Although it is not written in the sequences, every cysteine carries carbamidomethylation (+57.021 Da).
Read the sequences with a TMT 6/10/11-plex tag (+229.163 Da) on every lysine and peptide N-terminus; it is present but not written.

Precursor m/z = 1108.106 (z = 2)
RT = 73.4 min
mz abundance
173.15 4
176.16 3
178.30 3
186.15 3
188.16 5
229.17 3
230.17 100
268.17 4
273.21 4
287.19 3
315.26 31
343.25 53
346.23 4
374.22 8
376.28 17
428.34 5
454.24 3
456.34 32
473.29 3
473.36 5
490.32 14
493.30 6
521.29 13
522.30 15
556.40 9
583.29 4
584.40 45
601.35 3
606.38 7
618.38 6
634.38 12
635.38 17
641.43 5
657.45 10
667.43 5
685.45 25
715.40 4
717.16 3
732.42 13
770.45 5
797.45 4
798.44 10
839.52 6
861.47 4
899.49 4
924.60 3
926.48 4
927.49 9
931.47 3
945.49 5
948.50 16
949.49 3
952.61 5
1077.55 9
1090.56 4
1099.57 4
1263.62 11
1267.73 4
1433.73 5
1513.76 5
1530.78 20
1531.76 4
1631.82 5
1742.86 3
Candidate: IIQTPGLWESENQNK [confident, 99%]
Mods: only the fixed ones | Chemical formula: C93[13C]8H161N23[15N]2O30 | Intensity explained: 73% | Bonds covered: 14 of 14 | Precursor neutral mass: 2214.197 Da
Assignments:
m/z 230.17: tag ion
m/z 268.17: PGL internal
m/z 315.26: a1
m/z 343.25: b1
m/z 376.28: y1
m/z 428.34: a2
m/z 454.24: PGLW internal
m/z 456.34: b2
m/z 473.29: y2-NH3
m/z 490.32: y2
m/z 556.40: a3
m/z 583.29: PGLWE internal
m/z 584.40: b3
m/z 601.35: y3-NH3
m/z 618.38: y3
m/z 657.45: a4
m/z 667.43: b4-H2O
m/z 685.45: b4
m/z 715.40: y4-NH3
m/z 732.42: y4
m/z 839.52: b6
m/z 861.47: y5
m/z 931.47: y6-NH3
m/z 948.50: y6
m/z 952.61: b7
m/z 1077.55: y7
m/z 1263.62: y8
m/z 1267.73: b9
m/z 1433.73: y10
m/z 1513.76: y11-NH3
m/z 1530.78: y11
m/z 1631.82: y12
m/z 1742.86: y13-NH3

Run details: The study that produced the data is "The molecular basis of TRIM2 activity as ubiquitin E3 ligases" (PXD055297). The study's record names Homo sapiens and Mus musculus. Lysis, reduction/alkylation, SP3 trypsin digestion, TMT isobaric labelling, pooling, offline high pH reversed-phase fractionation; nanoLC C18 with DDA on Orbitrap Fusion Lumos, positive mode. Conditions of this sample: method: TMT isobaric labelling, high pH reversed-phase fractionation, nanoLC-MS/MS DDA; fraction: fraction 11. The enzyme used for digestion was trypsin. Method used for fragmentation: HCD.